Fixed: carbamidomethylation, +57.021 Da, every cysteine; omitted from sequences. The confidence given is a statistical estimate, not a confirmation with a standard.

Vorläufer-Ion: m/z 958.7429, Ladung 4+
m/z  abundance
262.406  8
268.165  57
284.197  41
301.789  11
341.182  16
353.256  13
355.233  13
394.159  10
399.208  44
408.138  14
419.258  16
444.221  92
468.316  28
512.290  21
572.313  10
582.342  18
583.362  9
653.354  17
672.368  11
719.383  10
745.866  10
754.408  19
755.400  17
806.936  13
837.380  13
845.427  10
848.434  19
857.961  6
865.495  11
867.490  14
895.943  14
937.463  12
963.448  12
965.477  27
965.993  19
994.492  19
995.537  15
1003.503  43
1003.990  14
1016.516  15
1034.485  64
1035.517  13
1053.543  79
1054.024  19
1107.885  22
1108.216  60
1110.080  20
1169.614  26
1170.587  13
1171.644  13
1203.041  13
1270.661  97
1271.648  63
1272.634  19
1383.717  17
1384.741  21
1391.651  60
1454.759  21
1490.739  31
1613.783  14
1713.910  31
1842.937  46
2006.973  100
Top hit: LPGLMPDKPPLNQGDDIAGIVEAVGSNVWEFKPGDR - fairly high, 90%
PTMs: none; Molecular formula: C171H267N45O53S; Monoisotopic mass: 3830.9302 Da; Bond coverage: 10 of 35; From protein: Enoyl reductase (ER) domain-containing protein (SMACR_06438, A0A8S8ZKD0); Neutral mass: 3830.942 Da
Labelled peaks: 444.221 = y4; 1034.485 = y8; 1391.651 = y12; 268.165 = b3; 399.208 = PGLM internal; 1490.739 = y13; 965.477 = b19^2; 1384.741 = b13-17; 512.290 = b5; 848.434 = y7; 341.182 = PDK internal; 355.233 = IAGI internal; 572.313 = y5; 719.383 = y6; 745.866 = y13^2
Probably co-isolated: VAIIANPSVASLYEDALVYETGTAITSSGALTAYSGKK, charge 4, m/z 958.75; its peaks: 284.197 = b3; 419.258 = y4; 468.316 = b5; 754.408 = y7; 867.490 = y8; 1169.614 = y12; 1270.661 = y13; 1842.937 = y19

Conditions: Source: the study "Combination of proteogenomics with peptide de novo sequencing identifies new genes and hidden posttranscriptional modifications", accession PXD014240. Source organism: Sordaria macrospora. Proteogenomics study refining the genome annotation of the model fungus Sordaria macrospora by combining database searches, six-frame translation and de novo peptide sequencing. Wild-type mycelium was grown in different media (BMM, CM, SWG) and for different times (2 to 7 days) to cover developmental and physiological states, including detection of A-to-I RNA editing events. Conditions of this sample: strain: R19027 (wild type); genotype: wild type; genome: PRJNA391581; material: mycelium; time: 7 days; medium: BMM liquid medium; method: trypsin digestion, pH 8. The proteins were cleaved with trypsin.